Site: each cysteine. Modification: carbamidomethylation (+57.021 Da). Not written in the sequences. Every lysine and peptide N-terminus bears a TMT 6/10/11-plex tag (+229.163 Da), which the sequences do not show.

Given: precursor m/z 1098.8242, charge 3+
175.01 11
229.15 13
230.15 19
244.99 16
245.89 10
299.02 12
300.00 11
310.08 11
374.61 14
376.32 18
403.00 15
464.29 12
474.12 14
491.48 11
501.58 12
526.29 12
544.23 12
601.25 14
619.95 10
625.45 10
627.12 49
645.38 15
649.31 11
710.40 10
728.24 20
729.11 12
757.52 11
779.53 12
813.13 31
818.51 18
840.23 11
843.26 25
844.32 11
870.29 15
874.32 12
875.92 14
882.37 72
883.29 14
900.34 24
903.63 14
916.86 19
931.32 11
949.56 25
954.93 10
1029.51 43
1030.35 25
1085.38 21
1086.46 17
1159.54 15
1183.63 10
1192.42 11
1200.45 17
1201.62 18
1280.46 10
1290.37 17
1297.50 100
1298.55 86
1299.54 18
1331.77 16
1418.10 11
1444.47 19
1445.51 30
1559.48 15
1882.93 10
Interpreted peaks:
175.01: y1 +R
627.12: y5
728.24: y6 +T
843.26: y7 +D
1085.38: y9 +EL
1200.45: y10 +D
1297.50: y11 +P
649.31: y11++
1444.47: y12 +F
1559.48: y13 +D
464.29: b2 +SF
813.13: b5 +T[+79.9663]PA
900.34: b6 +S
1280.46: y11-NH3
882.37: b6-H2O
916.86: b14-H2O++
729.11: y6 isotope
844.32: y7 isotope
883.29: b6-H2O isotope
1086.46: y9 isotope
1298.55: y11 isotope
Candidate: SFT[+79.9663]PASFLEEDTTDFPDELDTSFFAR (more likely than not, 80%) / S[+79.9663]FTPASFLEEDTTDFPDELDTSFFAR (less likely, 20%)
Positional isomers that this scan does not fully resolve.
Protein match: Inactive rhomboid protein 1 (RHBDF1, Q96CC6) | Protein positions: 240-265 | Protein's organism: Homo sapiens

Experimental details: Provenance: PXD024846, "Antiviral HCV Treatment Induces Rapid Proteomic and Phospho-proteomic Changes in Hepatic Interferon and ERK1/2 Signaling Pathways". Sample: Homo sapiens. Instrument used: Orbitrap Fusion. Low-resolution MS/MS; allow 0.5 m/z on fragment masses.